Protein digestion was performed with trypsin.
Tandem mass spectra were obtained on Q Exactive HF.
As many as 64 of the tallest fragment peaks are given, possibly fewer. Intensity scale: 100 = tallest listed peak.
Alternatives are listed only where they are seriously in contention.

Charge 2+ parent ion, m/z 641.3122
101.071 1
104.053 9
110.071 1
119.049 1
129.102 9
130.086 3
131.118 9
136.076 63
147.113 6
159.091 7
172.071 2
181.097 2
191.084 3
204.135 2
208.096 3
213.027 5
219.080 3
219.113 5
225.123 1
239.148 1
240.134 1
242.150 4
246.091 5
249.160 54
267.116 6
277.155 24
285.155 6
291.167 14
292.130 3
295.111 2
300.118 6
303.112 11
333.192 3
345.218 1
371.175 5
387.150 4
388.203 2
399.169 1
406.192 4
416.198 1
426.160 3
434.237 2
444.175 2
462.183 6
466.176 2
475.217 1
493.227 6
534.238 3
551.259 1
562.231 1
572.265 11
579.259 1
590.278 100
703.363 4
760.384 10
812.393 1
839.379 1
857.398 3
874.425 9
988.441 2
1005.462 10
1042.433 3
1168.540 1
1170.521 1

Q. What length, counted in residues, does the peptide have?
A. 12 residues long.

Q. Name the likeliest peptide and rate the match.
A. IYMNGIPSDSGK (0.99)

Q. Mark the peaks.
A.
104.053: immonium M
129.102: y1-18
130.086: y1-17
136.076: immonium Y
147.113: y1
172.071: int(NG)
204.135: y2
246.091: int(MN)
249.160: a2
267.116: int(YM-28)
277.155: b2
285.155: int(NGI)
291.167: y3
295.111: int(YM)
300.118: int(PSD)
303.112: int(MNG)
387.150: int(PSDS)
406.192: y4
416.198: int(MNGI)
444.175: int(PSDSG)
466.176: int(YMNG)
475.217: y5-18
493.227: y5
562.231: b5-17
572.265: y6-18
579.259: b5
590.278: y6
703.363: y7
760.384: y8
857.398: y9-17
874.425: y9
988.441: y10-17
1005.462: y10
1168.540: y11